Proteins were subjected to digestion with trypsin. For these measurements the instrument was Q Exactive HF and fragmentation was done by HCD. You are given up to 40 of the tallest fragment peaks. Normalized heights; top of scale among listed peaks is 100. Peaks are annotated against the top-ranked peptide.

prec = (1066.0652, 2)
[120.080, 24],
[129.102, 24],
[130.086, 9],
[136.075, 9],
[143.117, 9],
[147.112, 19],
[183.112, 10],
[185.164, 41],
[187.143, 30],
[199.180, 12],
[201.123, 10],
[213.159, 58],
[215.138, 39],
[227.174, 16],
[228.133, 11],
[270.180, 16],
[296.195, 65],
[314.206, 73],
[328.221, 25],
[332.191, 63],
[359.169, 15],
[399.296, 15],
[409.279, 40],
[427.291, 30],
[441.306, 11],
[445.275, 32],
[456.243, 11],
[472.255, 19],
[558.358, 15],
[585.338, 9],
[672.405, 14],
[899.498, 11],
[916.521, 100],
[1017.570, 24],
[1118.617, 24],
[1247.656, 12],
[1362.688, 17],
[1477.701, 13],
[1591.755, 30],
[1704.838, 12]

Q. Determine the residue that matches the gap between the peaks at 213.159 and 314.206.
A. That is a gap of 101.047, so it matches threonine (T) (residue mass 101.048).

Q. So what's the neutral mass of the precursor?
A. 2130.116 Da, found by subtracting 1.00728 from the m/z and multiplying the difference by 2.

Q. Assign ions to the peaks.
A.
- y1 +K, 147.112
- y3 +GQ, 332.191
- y4 +I, 445.275
- y5 +L, 558.358
- y6 +N, 672.405
- y8 +PF, 916.521
- y9 +T, 1017.570
- y10 +T, 1118.617
- y11 +E, 1247.656
- y12 +D, 1362.688
- y13 +D, 1477.701
- y14 +N, 1591.755
- y15 +L, 1704.838
- b2 +LV, 213.159
- b3 +T, 314.206
- b4 +L, 427.291
- y1-H2O, 129.102
- y1-NH3, 130.086
- y8-NH3, 899.498
- b3-H2O, 296.195
- b4-H2O, 409.279
- a2, 185.164
- a4, 399.296
- internal VT-H2O, 183.112
- internal TL-CO, 187.143
- internal LL-CO, 199.180
- internal VT, 201.123
- internal TL, 215.138
- internal LL, 227.174
- internal LN, 228.133
- internal TLL, 328.221
- internal PFN, 359.169
- internal LLND, 456.243
- internal PFNL, 472.255
- internal PFNLI, 585.338
- immonium F, 120.080

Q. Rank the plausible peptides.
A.
1. LVTLLNDDETTPFNLIGQK: confident, 99%

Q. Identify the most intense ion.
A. At m/z 916.521 the ion is y8, which denotes the last 8 residues (PFNLIGQK), charge 1+.

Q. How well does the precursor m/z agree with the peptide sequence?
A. theoretical_mz=1066.0677; error=-2.3 ppm.

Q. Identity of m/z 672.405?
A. The peak at m/z 672.405 comes from y6, that is, the last 6 residues (NLIGQK), charge 1+.

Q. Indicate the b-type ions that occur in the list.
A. b2, b3 and b4.